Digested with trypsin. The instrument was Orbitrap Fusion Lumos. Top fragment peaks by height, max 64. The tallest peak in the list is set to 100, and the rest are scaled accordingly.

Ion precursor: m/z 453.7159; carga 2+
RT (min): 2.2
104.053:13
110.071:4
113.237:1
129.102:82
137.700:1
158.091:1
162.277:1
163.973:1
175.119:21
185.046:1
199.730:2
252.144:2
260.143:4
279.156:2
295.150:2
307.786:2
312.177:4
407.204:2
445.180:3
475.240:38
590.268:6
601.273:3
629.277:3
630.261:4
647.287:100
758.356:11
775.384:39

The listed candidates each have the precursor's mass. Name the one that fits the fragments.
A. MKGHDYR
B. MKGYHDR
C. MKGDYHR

The answer is C.

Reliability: 99%
Peak identities: 175.119 y1; 312.177 y2; 475.240 y3; 590.268 y4; 647.287 y5; 775.384 y6; 260.143 b2; 158.091 y1-NH3; 295.150 y2-NH3; 629.277 y5-H2O; 630.261 y5-NH3; 758.356 y6-NH3; 104.053 M immonium; 110.071 H immonium